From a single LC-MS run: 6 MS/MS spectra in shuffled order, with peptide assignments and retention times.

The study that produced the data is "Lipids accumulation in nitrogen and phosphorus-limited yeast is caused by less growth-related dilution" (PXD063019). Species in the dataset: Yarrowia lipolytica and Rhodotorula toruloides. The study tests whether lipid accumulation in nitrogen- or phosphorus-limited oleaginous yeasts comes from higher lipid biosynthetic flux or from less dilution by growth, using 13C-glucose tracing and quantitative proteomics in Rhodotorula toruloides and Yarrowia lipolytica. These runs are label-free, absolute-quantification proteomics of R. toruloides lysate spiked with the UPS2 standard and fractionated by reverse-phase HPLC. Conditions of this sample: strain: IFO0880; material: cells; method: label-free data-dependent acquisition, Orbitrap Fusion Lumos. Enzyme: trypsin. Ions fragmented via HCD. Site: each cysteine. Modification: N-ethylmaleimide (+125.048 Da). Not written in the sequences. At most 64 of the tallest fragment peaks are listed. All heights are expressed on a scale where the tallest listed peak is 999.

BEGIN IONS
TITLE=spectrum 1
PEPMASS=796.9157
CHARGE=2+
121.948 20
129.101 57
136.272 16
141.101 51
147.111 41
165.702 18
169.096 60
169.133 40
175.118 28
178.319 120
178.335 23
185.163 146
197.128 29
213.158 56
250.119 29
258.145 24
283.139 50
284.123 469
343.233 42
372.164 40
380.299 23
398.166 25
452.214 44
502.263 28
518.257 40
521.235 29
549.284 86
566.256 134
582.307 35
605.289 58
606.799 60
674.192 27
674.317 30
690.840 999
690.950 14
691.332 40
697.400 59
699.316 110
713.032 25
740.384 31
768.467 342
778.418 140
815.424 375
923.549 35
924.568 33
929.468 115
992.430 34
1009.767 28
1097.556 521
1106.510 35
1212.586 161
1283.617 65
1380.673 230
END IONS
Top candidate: IVPADPANPLSNEQK [0.99]
Annotated peaks: 129.10 (y1-H2O), 141.10 (int PA-CO), 147.11 (y1), 169.10 (int PA), 169.13 (int VP-CO), 185.16 (a2), 197.13 (int VP), 213.16 (b2), 258.15 (y2-NH3), 283.14 (int PAN), 284.12 (int PAD), 398.17 (int DPAN), 452.21 (int PADPA), 518.26 (y4), 549.28 (y10^2), 566.26 (int PADPAN), 605.29 (y5), 606.80 (y11^2), 690.84 (y13^2), 740.38 (y14^2), 778.42 (b8), 815.42 (y7), 929.47 (y8), 1097.56 (y10), 1212.59 (y11), 1283.62 (y12), 1380.67 (y13)
RT: 46.5 min

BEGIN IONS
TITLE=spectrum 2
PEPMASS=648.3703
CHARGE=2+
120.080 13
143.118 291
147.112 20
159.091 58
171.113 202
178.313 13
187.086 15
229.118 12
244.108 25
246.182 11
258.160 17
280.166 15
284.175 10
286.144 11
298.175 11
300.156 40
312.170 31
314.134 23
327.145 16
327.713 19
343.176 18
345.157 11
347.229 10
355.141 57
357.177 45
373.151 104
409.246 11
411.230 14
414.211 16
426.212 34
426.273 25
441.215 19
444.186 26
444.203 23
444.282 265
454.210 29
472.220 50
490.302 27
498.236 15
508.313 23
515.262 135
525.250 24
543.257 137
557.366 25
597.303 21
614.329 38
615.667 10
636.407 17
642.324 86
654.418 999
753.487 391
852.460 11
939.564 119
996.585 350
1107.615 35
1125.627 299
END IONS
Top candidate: AVEGWVPLPTVK [0.99]
Annotated peaks: 143.12 (a2), 147.11 (y1), 159.09 (imm(W)), 171.11 (b2), 229.12 (int VE), 244.11 (int GW), 246.18 (y2), 280.17 (int PTV-H2O), 298.18 (int PTV), 300.16 (b3), 327.71 (y6^2), 343.18 (int GWV), 347.23 (y3), 355.14 (int EGW-H2O), 357.18 (b4), 373.15 (int EGW), 409.25 (int PLPT), 426.27 (y4-H2O), 444.28 (y4), 472.22 (int VEGW), 508.31 (int PLPTV), 515.26 (a5), 525.25 (b5-H2O), 543.26 (b5), 557.37 (y5), 614.33 (a6), 636.41 (y6-H2O), 642.32 (b6), 654.42 (y6), 753.49 (y7), 852.46 (b8), 939.56 (y8), 996.59 (y9), 1107.62 (y10-H2O), 1125.63 (y10)
RT: 73.2 min

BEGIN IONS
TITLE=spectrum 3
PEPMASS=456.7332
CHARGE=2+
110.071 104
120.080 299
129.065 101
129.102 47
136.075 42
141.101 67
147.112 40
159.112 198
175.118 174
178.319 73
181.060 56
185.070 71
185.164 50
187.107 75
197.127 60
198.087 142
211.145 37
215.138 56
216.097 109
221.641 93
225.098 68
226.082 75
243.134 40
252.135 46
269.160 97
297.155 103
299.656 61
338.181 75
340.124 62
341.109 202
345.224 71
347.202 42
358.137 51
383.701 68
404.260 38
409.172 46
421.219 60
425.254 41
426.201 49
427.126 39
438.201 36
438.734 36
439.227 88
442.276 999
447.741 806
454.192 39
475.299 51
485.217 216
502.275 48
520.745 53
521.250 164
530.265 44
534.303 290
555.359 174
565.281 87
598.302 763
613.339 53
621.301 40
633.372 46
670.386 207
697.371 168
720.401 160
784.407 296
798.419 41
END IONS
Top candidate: GASVIM(ox)YR [0.99]
Annotated peaks: 129.07 (b2), 136.08 (imm(Y)), 175.12 (y1), 198.09 (b3-H2O), 216.10 (b3), 297.16 (b4-H2O), 299.66 (y4^2), 338.18 (y2), 383.70 (y6-H2O^2), 421.22 (y3-CH4SO), 485.22 (y3), 534.30 (y4-CH4SO), 598.30 (y4), 633.37 (y5-CH4SO), 697.37 (y5), 720.40 (y6-CH4SO), 784.41 (y6)
RT: 31.5 min

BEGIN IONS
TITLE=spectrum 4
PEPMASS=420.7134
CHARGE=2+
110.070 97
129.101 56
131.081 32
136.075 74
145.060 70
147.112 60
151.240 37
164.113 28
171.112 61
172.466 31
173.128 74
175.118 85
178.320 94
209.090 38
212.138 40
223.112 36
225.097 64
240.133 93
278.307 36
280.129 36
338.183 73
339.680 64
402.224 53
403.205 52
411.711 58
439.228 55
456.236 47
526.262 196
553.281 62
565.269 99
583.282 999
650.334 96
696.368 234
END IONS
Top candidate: GSLGSTYR [0.99]
Annotated peaks: 136.08 (imm(Y)), 145.06 (b2), 171.11 (int LG), 175.12 (y1), 240.13 (b3-H2O), 338.18 (y2), 339.68 (y6-H2O^2), 411.71 (prec-H2O^2), 439.23 (y3), 526.26 (y4), 565.27 (y5-H2O), 583.28 (y5), 696.37 (y6)
RT: 20.4 min

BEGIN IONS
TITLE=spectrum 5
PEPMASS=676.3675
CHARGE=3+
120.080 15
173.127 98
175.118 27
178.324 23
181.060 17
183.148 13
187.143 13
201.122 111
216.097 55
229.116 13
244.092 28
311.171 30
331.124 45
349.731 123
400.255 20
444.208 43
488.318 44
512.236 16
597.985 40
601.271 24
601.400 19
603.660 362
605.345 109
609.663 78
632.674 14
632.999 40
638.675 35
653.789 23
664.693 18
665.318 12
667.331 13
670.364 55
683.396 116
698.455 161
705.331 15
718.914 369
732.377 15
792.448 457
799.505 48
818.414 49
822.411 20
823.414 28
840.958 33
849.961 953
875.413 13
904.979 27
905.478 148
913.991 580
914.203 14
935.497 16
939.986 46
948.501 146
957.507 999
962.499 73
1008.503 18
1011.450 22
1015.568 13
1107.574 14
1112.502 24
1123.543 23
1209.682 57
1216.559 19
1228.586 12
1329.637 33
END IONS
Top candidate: ISQDFARPPSETPLSILR [0.99]
Annotated peaks: 120.08 (imm(F)), 173.13 (a2), 175.12 (y1), 201.12 (b2), 216.10 (int SQ), 244.09 (int QD), 311.17 (b3-H2O), 331.12 (int SQD), 349.73 (y6^2), 400.26 (y7^2), 444.21 (b4), 488.32 (y4), 512.24 (int PPSET), 601.40 (y5), 605.35 (y11^2), 609.66 (y16^3), 638.68 (y17^3), 665.32 (b12^2), 670.36 (prec-H2O^3), 683.40 (y12^2), 698.46 (y6), 705.33 (b13-NH3^2), 718.91 (y13^2), 792.45 (y14^2), 799.51 (y7), 818.41 (b7), 840.96 (y15-H2O^2), 849.96 (y15^2), 904.98 (y16-H2O^2), 905.48 (y16-NH3^2), 913.99 (y16^2), 948.50 (y17-H2O^2), 957.51 (y17^2), 1015.57 (y9), 1209.68 (y11), 1228.59 (b11), 1329.64 (b12)
RT: 70.1 min

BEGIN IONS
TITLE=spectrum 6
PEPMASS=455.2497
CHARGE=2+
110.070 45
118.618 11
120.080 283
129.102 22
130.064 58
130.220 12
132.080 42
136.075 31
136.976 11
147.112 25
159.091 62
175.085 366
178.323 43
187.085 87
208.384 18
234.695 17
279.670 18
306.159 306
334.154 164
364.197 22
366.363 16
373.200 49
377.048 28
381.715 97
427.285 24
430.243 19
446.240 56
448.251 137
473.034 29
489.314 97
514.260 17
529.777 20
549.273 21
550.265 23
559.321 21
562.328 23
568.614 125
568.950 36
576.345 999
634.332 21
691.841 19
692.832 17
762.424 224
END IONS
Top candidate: FWSSVRK [0.95]
Annotated peaks: 120.08 (imm(F)), 129.10 (y1-H2O), 147.11 (y1), 159.09 (imm(W)), 279.67 (y5-H2O^2), 306.16 (a2), 334.15 (b2), 381.72 (y6^2), 430.24 (int SSVR), 446.24 (prec-H2O^2), 489.31 (y4), 559.32 (y5-NH3), 576.35 (y5), 762.42 (y6)
RT: 26.0 min